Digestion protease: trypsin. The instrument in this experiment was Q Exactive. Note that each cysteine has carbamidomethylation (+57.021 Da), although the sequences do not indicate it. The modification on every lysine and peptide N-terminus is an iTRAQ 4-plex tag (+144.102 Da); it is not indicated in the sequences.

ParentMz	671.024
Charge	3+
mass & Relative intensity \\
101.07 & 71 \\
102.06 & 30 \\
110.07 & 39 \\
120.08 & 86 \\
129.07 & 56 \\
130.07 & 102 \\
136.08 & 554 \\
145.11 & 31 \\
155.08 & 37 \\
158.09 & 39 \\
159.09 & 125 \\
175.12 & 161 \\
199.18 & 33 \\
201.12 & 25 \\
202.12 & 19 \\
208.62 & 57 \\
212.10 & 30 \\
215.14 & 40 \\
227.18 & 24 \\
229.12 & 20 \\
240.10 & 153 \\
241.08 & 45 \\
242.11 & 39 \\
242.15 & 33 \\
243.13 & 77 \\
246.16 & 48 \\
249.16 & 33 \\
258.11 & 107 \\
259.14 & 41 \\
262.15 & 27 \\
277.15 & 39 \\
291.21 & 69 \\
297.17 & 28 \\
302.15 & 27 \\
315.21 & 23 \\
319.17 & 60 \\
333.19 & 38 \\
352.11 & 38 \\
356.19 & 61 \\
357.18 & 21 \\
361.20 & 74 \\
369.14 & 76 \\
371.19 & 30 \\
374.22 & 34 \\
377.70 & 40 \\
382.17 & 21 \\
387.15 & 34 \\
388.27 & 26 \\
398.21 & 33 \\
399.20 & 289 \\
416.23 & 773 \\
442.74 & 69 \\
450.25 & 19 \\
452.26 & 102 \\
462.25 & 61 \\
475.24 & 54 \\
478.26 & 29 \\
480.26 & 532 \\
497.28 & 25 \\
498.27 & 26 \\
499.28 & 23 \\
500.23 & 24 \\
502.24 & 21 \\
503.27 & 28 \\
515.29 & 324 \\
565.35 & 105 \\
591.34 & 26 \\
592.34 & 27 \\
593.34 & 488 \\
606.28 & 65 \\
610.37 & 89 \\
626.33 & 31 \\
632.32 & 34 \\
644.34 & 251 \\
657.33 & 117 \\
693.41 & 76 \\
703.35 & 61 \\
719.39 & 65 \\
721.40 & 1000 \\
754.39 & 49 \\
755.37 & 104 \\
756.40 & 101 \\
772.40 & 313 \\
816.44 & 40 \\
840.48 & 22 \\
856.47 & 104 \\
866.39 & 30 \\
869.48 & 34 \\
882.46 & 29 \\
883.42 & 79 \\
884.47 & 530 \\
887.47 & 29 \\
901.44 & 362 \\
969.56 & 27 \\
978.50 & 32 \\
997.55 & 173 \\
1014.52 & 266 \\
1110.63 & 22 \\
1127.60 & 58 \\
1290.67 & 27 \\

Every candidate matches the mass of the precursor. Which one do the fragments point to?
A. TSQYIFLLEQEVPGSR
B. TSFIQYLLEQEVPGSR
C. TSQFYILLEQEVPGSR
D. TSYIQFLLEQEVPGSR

It's B: TSFIQYLLEQEVPGSR. How many b and y ions does each candidate match? 16 for A, 20 for B, 16 for C and 16 for D.

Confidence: 99%
Assigned peaks: {"y1": 175.12, "y2": 262.15, "y3": 319.17, "y4": 416.23, "y4(2+)": 208.62, "y5": 515.29, "y6": 644.34, "y7": 772.40, "y8": 901.44, "y9": 1014.52, "y10": 1127.60, "y11": 1290.67, "b1": 246.16, "b2": 333.19, "b3": 480.26, "b4": 593.34, "b5": 721.40, "b6": 884.47, "b7": 997.55, "b8": 1110.63, "y1-17": 158.09, "y3-17": 302.15, "y4-18": 398.21, "y4-17": 399.20, "y5-18": 497.28, "y5-17": 498.27, "y6-18": 626.33, "y7-18": 754.39, "y7-17": 755.37, "y7-18(2+)": 377.70, "y8-18": 883.42, "b3-18": 462.25, "a3": 452.26, "a4": 565.35, "a5": 693.41, "a6": 856.47, "a7": 969.56, "int. PG": 155.08, "int. LL-28": 199.18, "int. EV-28": 201.12, "int. LE-28": 215.14, "int. LL": 227.18, "int. EV": 229.12, "int. EQ-18": 240.10, "int. PGS": 242.11, "int. IQ": 242.15, "int. LE": 243.13, "int. YL-28": 249.16, "int. EQ": 258.11, "int. YL": 277.15, "int. QEV": 357.18, "int. EQE-18": 369.14, "int. LEQ": 371.19, "int. EQE": 387.15, "int. LEQE": 500.23, "imm(Q)": 101.07, "imm(E)": 102.06, "imm(F)": 120.08, "imm(Y)": 136.08, "whole tag": 145.11}